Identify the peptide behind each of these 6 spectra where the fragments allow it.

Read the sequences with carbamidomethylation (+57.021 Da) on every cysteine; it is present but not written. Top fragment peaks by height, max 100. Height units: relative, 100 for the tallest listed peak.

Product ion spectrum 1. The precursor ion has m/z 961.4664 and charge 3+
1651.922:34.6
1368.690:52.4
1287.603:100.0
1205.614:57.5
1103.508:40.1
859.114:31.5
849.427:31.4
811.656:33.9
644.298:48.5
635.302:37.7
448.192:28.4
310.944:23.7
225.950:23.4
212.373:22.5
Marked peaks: y9 1103.508; y11 +PS 1287.603; y11²⁺ 644.298; b8 849.427; b11 +WIG 1205.614; b12 +Y 1368.690; y11-H2O²⁺ 635.302
First choice: [Gln->pyro-Glu]-QRPGQGLEWIGYINPSTGYTEYNQK
Est. probability: 60%
Neutral mass: 2881.377 Da

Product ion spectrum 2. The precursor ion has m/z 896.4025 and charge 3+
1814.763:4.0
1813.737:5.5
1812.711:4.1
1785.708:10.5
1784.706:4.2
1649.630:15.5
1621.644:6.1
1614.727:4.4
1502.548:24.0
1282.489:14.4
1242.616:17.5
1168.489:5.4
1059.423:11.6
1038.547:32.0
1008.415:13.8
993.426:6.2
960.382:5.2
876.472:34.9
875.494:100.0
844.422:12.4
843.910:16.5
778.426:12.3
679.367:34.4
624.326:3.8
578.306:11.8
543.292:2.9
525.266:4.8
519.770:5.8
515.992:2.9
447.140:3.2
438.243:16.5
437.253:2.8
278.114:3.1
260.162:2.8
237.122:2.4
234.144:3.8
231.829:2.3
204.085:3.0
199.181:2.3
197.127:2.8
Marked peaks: y2 +SK 234.144; y6 578.306; y7 +T 679.367; y8 +V 778.426; y9 +P 875.494; y9²⁺ 438.243; y10 +Y 1038.547; y10²⁺ 519.770; y12 +GF 1242.616; b4 447.140; b8 1008.415; b10 +CN 1282.489; b12 +YG 1502.548; b13 +F 1649.630; b14 +Y 1812.711; a13 1621.644; a14 1784.706; internal PV 197.127; internal NY 278.114
First choice: SDDEIRYECNYGFYPVTGSTVSK
Est. probability: 90%
Theoretical neutral mass: 2686.1857 Da; Precursor mass error: -0.0 ppm; Neutral mass: 2686.186 Da

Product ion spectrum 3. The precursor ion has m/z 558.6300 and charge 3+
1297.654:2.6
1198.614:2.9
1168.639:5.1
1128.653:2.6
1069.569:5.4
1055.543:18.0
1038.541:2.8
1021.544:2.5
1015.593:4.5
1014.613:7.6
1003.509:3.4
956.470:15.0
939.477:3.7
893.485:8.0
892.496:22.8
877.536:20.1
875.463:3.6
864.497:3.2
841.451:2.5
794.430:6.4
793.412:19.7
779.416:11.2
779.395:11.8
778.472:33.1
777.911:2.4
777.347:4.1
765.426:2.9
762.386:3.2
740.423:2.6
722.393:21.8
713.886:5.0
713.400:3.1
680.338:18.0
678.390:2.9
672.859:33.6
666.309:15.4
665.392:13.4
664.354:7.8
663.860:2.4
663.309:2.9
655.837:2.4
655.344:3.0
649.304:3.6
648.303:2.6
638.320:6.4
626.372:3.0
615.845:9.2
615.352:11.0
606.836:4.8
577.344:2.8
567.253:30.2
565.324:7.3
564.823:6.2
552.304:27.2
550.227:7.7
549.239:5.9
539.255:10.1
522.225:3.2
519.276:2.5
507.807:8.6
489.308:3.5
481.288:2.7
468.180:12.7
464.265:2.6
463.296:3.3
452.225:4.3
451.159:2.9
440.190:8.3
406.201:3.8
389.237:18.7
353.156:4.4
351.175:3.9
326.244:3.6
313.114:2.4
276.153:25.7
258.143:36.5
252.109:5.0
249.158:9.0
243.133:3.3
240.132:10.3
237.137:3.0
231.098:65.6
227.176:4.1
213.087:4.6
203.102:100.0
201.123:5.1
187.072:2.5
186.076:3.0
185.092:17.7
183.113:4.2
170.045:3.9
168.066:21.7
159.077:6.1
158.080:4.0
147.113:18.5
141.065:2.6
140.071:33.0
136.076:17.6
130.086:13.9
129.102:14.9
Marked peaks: y1 +K 147.113; y2 +E 276.153; y6 740.423; y11²⁺ 672.859; b2 +SL 201.123; b11 1297.654; y1-H2O 129.102; y1-NH3 130.086; y2-H2O 258.143; y4-NH3²⁺ 237.137; y11-H2O²⁺ 663.860; y11-NH3²⁺ 664.354; b2-H2O 183.113; imm(Y) 136.076
First choice: SLESYKEPLHITEK
Est. probability: 90%
Theoretical neutral mass: 1672.8672 Da; Precursor mass error: +0.6 ppm; Neutral mass: 1672.868 Da

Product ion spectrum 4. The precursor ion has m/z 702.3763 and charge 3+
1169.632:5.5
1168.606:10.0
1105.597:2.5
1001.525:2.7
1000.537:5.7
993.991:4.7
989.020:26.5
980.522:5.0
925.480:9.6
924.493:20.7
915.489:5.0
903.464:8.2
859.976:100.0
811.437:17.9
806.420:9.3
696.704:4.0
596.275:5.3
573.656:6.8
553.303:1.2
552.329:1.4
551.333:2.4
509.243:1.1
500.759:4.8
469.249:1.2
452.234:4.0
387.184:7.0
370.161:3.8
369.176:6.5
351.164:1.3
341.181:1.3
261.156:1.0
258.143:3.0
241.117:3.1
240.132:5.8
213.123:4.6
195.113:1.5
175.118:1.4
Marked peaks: y1 +R 175.118; y4 +GGY 452.234; y5 +G 509.243; y6 +S 596.275; y8 +PI 806.420; y9 +P 903.464; y10 +P 1000.537; y10²⁺ 500.759; y12 +PA 1168.606; y16²⁺ 811.437; y17²⁺ +P 859.976; y18²⁺ +E 924.493; y19²⁺ +E 989.020; b2 +KE 258.143; b3 +E 387.184; b10 1105.597; b10²⁺ 553.303; y18-H2O²⁺ 915.489; b2-H2O 240.132; b2-NH3 241.117; b3-H2O 369.176; b3-NH3 370.161; parent-NH3³⁺ 696.704; internal PP 195.113
First choice: KEEPPSLRPAPPPISGGGYR
Est. probability: 99%
Theoretical neutral mass: 2104.1065 Da; Precursor mass error: +0.3 ppm; Neutral mass: 2104.107 Da

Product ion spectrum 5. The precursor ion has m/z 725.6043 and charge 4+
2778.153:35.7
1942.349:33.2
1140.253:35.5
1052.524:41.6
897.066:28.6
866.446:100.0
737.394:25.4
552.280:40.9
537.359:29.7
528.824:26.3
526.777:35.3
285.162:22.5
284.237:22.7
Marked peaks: y4 552.280; b2 +QR 285.162; b7 737.394; b8 +E 866.446; b9 +W 1052.524; b9²⁺ 526.777
First choice: QRPGQGLEWIGYINPSTGYTEYNQK
Est. probability: 60%
Neutral mass: 2898.388 Da

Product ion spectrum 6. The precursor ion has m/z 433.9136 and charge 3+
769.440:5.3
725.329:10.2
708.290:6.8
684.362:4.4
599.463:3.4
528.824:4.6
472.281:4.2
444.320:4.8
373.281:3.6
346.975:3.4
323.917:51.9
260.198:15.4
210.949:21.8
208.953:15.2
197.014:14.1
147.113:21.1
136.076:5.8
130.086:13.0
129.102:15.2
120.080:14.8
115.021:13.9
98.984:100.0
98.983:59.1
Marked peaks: y1 +K 147.113; y2 +L 260.198; y3 +L 373.281; y4 +A 444.320; y8²⁺ 472.281; y9²⁺ +L 528.824; y1-H2O 129.102; y1-NH3 130.086; b6-H2O 725.329
First choice: ENLDRDIALLK
Est. probability: 98%
Theoretical neutral mass: 1298.7194 Da; Precursor mass error: -0.3 ppm; Neutral mass: 1298.719 Da

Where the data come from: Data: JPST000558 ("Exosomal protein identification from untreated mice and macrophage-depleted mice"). Source species: Mus musculus. The study asks which proteins on plasma-derived exosomes may relate to exosome clearance, which is delayed in mice lacking macrophages. Exosomes from the plasma of macrophage-depleted mice and of untreated control mice were compared by proteomics, with three samples per group. Digestion enzyme: trypsin. Instrument used: Q Exactive.